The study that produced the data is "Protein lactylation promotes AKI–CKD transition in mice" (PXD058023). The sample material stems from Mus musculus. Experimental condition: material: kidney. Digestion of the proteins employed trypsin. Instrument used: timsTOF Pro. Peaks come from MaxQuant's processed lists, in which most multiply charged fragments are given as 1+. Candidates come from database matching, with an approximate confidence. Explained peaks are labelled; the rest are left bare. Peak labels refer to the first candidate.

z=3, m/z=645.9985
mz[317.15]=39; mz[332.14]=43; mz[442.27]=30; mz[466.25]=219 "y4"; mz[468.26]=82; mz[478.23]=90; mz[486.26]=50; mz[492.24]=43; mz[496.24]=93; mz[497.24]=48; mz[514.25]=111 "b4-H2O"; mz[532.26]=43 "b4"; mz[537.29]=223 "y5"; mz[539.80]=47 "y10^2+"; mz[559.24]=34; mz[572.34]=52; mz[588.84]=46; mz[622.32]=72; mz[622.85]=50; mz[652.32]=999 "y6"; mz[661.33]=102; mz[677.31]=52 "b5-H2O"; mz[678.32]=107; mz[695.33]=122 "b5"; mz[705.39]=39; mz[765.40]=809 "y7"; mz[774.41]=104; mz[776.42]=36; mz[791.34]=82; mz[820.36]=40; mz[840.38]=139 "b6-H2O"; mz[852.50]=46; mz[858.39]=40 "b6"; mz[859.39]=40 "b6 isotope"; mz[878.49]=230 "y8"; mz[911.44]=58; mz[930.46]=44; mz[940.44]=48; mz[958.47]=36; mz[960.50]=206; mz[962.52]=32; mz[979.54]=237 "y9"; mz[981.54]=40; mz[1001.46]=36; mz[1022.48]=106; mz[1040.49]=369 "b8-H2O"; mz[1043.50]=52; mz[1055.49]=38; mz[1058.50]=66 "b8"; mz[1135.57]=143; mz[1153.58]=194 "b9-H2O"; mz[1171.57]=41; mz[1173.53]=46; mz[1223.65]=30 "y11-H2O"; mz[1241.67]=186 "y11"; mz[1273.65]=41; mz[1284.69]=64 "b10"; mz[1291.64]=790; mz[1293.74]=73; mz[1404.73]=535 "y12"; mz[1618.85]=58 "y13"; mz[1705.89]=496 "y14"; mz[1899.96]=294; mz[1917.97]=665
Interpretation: ETSK[hydroxyisobutyryl]YYVTIIDAPGHR
Certainty: fairly high, 90%
Elemental formula: C87H134N22O28
Monoisotopic mass: 1934.9738 Da
Share of listed intensity explained: 56%
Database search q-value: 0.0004
From protein: Elongation factor 1-alpha 1 (Eef1a1, P10126)
Taxon: Mus musculus
Specificity: one end was not made by the enzyme
Order taken from the database: E1-T2, P13-R16